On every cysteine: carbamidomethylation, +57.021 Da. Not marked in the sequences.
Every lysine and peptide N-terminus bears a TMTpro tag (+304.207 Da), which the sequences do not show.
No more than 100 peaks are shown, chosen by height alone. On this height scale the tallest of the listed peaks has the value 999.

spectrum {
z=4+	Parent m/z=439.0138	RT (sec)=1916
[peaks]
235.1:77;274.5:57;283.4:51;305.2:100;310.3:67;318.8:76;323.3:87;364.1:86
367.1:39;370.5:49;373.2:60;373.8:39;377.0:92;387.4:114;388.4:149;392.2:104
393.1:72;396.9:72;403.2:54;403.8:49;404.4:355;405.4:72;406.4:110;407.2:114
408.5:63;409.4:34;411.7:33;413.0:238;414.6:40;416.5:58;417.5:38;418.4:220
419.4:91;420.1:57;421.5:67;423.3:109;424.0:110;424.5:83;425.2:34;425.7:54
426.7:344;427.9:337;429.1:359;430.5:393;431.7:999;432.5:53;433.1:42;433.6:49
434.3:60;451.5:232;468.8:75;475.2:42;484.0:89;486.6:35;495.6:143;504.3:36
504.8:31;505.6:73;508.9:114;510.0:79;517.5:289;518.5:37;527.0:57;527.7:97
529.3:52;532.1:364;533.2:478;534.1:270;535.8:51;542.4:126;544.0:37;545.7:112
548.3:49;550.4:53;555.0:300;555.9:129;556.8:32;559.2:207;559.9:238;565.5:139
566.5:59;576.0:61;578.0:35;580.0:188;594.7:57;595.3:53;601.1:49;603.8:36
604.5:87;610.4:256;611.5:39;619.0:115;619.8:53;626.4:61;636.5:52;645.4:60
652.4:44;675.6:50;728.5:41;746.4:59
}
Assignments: 404.4 (b1) | 555.0 (y7^2) | 517.5 (b2) | 451.5 (y1) | 565.5 (y2) | 619.0 (y8^2) | 405.4 (b1 isotope) | 566.5 (y2 isotope) | 636.5 (y3) | 518.5 (b2 isotope)
First choice: VIQTHPHANK
Confidence: secure, 99%
PTMs: only the fixed ones
Elemental formula: C66[13C]14H131N19[15N]4O20
Cleavages seen: 6 of 9
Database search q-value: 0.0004
Source protein: Actin-histidine N-methyltransferase (Setd3, Q91WC0)
Species: Mus musculus
Neutral mass: 1752.026 Da

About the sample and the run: Organism of origin: Mus musculus. Experimental condition: material: retina; mixed conditions: nine mouse strains at 4, 12 and 18 months, both sexes, plus pooled carrier channel. Enzyme: trypsin. Fragmentation by CID; spectra measured on Orbitrap Eclipse. Fragment masses are of low resolution, good to about 0.5 m/z.